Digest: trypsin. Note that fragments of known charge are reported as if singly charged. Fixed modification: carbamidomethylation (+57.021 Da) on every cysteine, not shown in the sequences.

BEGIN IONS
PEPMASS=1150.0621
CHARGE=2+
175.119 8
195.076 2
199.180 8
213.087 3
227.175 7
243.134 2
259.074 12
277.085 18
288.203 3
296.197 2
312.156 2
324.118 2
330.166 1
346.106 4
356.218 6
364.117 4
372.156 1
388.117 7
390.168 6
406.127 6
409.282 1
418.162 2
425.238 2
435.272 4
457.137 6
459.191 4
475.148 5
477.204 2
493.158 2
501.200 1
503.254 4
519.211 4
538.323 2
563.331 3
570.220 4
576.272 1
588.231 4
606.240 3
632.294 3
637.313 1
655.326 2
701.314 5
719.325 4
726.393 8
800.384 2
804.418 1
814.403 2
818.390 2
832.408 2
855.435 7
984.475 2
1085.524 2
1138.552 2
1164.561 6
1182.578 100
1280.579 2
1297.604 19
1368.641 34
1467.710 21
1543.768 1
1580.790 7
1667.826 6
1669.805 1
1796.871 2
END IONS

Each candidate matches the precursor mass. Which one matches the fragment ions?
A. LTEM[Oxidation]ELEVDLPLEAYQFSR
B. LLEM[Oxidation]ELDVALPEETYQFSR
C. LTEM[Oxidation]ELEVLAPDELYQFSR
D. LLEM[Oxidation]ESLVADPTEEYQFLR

D, that is, LLEM[Oxidation]ESLVADPTEEYQFLR. Matched b and y ions stand at 1 for A, 7 for B, 1 for C and 21 for D.

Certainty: 0.99
Annotated peaks:
175.119  y1+
199.180  a2+
213.087  internal-DP
227.175  b2+
243.134  internal-LE
259.074  internal-EM[Oxidation]-H2O
277.085  internal-EM[Oxidation]
288.203  y2+
312.156  internal-ESL-H2O
330.166  internal-ESL
346.106  internal-M[Oxidation]ES-H2O
356.218  b3+
364.117  internal-M[Oxidation]ES
372.156  internal-LEM[Oxidation]-H2O
388.117  internal-EM[Oxidation]E-H2O
390.168  internal-LEM[Oxidation]
406.127  internal-EM[Oxidation]E
435.272  y3+
477.204  internal-M[Oxidation]ESL
493.158  internal-EM[Oxidation]ES
503.254  b4+
519.211  internal-LEM[Oxidation]E
563.331  y4+
632.294  b5+
655.326  b6-CH4SO+
701.314  b6-H2O+
719.325  b6+
726.393  y5+
804.418  a7+
814.403  b7-H2O+
832.408  b7+
855.435  y6+
984.475  y7+
1085.524  y8+
1164.561  y9-H2O+
1182.578  y9+
1280.579  y10-NH3+
1297.604  y10+
1368.641  y11+
1467.710  y12+
1580.790  y13+
1667.826  y14+
1796.871  y15+